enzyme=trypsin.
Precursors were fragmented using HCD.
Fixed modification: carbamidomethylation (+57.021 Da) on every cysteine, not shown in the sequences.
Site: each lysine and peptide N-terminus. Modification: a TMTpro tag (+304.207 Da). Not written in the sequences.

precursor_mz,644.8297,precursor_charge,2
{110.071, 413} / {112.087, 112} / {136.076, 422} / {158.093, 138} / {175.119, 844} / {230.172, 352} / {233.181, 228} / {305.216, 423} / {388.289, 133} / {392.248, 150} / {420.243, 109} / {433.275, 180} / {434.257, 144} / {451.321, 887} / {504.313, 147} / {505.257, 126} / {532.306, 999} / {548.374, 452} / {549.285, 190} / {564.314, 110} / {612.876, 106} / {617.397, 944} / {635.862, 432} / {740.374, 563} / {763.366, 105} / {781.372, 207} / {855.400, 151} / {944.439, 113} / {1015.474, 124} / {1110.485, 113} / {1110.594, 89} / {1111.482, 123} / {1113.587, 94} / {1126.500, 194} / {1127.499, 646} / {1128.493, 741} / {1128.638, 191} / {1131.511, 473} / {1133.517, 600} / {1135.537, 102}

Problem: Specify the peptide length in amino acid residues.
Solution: It has 8 residues.

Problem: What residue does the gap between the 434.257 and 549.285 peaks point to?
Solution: Gap: 115.028 | Match: aspartate (D) | Residue mass: 115.027

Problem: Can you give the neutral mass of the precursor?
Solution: In daltons, 1287.645, from (m/z − 1.00728) × 2.

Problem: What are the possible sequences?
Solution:
* EDMTYAVR, 99%

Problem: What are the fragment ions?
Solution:
* 112.087 = imm R-NH3
* 136.076 = imm Y
* 158.093 = y_1-NH3
* 175.119 = y_1
* 305.216 = whole tag
* 434.257 = b_1
* 549.285 = b_2
* 740.374 = y_6
* 763.366 = b_4-H2O
* 781.372 = b_4
* 855.400 = y_7
* 944.439 = b_5
* 1015.474 = b_6